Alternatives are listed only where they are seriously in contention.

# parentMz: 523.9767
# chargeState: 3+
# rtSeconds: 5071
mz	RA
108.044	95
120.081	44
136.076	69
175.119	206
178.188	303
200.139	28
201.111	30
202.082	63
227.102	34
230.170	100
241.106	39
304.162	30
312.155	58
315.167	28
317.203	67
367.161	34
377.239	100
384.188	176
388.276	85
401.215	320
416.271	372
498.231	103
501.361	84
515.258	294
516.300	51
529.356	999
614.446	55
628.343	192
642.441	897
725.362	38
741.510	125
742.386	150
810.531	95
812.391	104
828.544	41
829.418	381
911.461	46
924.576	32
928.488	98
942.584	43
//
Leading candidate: [+229.1629]-SVLLVSNLNPER (secure, 99%)
Modified residues: a TMT 6/10/11-plex tag on the N-terminus
Molecular formula: C66[13C]4H121N18[15N]O21
Calculated monoisotopic mass: 1568.9089 Da
Precursor mass error: -0.4 ppm
Explained intensity: 87%
Protein match: Polypyrimidine tract-binding protein 1 (PTBP1, P26599)
Precursor neutral mass: 1568.908 Da
Cleavage: one end was not made by the enzyme
Explained peaks: 175.119 [y1 +R] | 304.162 [y2 +E] | 401.215 [y3 +P] | 201.111 [y3^2+] | 515.258 [y4 +N] | 628.343 [y5 +L] | 742.386 [y6 +N] | 829.418 [y7 +S] | 928.488 [y8 +V] | 317.203 [b1 +[+229.1629]-S] | 416.271 [b2 +V] | 529.356 [b3 +L] | 642.441 [b4 +L] | 741.510 [b5 +V] | 828.544 [b6 +S] | 942.584 [b7 +N] | 384.188 [y3-17] | 498.231 [y4-17] | 725.362 [y6-17] | 812.391 [y7-17] | 911.461 [y8-17] | 810.531 [b6-18] | 924.576 [b7-18] | 388.276 [a2] | 501.361 [a3] | 614.446 [a4] | 202.082 [internal-SN] | 227.102 [internal-PE] | 315.167 [internal-SNL] | 230.170 [whole tag]

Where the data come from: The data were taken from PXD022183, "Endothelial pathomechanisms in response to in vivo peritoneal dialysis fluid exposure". The material is from Homo sapiens. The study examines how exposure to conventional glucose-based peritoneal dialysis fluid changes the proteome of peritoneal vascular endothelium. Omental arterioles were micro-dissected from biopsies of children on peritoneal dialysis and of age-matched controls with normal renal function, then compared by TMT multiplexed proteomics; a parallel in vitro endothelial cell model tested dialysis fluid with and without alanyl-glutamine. Protease used: trypsin. Spectra from Q Exactive, fragmentation method HCD.